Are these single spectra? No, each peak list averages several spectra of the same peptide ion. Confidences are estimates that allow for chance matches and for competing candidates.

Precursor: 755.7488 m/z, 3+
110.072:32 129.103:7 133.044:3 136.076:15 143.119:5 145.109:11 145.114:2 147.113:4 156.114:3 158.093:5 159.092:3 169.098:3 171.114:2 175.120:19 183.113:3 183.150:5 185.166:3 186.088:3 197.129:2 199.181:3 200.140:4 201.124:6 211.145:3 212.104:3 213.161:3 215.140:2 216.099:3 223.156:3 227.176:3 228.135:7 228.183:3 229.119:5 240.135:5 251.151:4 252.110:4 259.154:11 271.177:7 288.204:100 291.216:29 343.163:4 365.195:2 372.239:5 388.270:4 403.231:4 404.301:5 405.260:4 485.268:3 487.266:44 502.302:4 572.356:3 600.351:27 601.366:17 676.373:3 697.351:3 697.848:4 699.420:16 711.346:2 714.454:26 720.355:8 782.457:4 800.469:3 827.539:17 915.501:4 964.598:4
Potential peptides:
#1 (itraq4)-NLDLVTNGTDNHLIVVDLR (99%)
Theoretical neutral mass: 2264.2246 Da | Bond coverage: 15 of 18 | Source protein: Serine hydroxymethyltransferase (SHMT, Q8I566) | Position in protein: 315-333 | Organism: Plasmodium falciparum
What each peak is: Imm-H = 110.072, cleaved tag = 145.109, y1-NH3 = 158.093, y1 = 175.120, internal VT-H2O = 183.113, internal LV-CO = 185.166, internal LI-CO = 199.181, internal VT = 201.124, internal LV = 213.161, internal TN = 216.099, internal HL-CO = 223.156, internal LI = 227.176, internal LD = 229.119, internal HL = 251.151, internal NH = 252.110, b1 = 259.154, y2-NH3 = 271.177, y2 = 288.204, internal NHL = 365.195, b2 = 372.239, y3 = 403.231, b3 = 487.266, y4 = 502.302, a4 = 572.356, b4 = 600.351, y5 = 601.366, y12(2+) = 676.373, b5 = 699.420, b12-NH3(2+) = 711.346, y6 = 714.454, b6-H2O = 782.457, b6 = 800.469, y7 = 827.539, y8 = 964.598

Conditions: Organism of origin: Plasmodium falciparum. Precursors were fragmented using HCD.